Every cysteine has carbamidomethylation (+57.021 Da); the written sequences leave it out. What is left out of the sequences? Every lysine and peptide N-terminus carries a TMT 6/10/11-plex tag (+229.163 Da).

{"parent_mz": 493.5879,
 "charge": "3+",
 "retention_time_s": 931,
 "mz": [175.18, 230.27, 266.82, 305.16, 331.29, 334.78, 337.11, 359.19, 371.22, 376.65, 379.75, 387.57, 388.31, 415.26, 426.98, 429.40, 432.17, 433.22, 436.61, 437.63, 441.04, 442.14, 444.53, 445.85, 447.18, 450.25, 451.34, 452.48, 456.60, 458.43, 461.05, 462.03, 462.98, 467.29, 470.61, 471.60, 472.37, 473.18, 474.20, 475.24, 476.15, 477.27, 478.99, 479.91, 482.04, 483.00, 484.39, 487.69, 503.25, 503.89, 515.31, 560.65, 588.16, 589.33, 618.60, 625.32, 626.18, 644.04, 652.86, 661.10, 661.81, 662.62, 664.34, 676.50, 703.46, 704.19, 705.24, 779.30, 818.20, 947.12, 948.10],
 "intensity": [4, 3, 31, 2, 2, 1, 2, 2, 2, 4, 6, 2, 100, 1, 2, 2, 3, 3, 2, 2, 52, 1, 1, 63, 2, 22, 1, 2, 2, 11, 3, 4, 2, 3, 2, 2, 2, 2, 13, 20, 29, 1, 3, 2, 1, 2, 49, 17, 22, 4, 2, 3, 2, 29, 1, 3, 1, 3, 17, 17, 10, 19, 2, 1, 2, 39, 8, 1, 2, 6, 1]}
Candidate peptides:
1. EDDDNEKR	99%
Modified residues: only the fixed ones
Elemental formula: C54[13C]8H101N15[15N]2O24
Backbone bonds with an ion: 7 of 7
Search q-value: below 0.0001
Neutral mass: 1477.742 Da
Peak annotations: 175.18: y1, 266.82: y2++, 359.19: b1, 388.31: y4++, 445.85: y5++, 474.20: b2 or b6++, 487.69: prec-H2O+++, 503.25: y6++, 515.31: y2-NH3, 560.65: y7++, 589.33: b3, 652.86: b7++, 661.10: y3, 704.19: b4, 705.24: b4 isotope

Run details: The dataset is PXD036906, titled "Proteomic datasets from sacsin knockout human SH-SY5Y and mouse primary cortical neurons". The sample was prepared from Mus musculus. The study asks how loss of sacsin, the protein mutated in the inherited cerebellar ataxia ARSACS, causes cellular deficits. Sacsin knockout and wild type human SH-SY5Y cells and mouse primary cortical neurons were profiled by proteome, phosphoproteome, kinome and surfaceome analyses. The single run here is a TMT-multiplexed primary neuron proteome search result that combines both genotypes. The peptides come from proteins digested with trypsin. The fragmentation method was CID. Low-resolution MS/MS; allow 0.5 m/z on fragment masses.